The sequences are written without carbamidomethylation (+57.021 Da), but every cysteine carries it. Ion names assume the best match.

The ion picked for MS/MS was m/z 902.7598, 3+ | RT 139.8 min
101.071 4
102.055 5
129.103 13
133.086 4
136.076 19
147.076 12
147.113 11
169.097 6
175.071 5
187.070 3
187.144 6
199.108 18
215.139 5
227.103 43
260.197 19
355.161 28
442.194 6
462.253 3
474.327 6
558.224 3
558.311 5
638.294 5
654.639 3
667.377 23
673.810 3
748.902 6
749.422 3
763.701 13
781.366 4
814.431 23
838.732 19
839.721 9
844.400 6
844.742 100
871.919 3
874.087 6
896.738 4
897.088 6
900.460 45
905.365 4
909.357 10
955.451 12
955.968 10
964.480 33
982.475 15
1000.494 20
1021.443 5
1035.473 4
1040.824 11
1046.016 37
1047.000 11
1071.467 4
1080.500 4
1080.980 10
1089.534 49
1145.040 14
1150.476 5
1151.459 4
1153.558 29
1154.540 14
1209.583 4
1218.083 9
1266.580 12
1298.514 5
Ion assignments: y1 (147.113), y2 (260.197), y3^2 (187.144), y4 (474.327), y12^2 (667.377), y13^2 (748.902), y14^2 (814.431), y16^2 (900.460), y17^2 (964.480), y18^2 (1046.016), y19^2 (1089.534), y20^2 (1153.558), y21^2 (1218.083), y22^3 (844.742), b2 (175.071), y1-18 (129.103), y17-17^2 (955.968), y20-17^2 (1145.040), y21-17^2 (1209.583), a2 (147.076), precursor-17^3 (897.088), internal PT (199.108), internal TI (215.139), internal PE (227.103), internal PEQ (355.161), internal SPEQ (442.194), imm(Q) (101.071), imm(E) (102.055), imm(Y) (136.076)
Peptide candidates:
* SSPEQSYQGDMYPTRGVGYETILK (almost certain, 99%)
Mods: none
Monoisotopic mass: 2705.2643 Da
Intensity explained: 70%
Cleavages seen: 14 of 23
From protein: G-protein coupled receptor family C group 5 member C (GPRC5C, Q9NQ84)
Residues: 306-329
Organism: Homo sapiens
Precursor neutral mass: 2705.258 Da

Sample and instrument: Derived from Homo sapiens. Experimental condition: material: colorectal tissue, microdissected cells (FFPE); clinical group: cancer. The digest was prepared with trypsin. Fragmentation = HCD.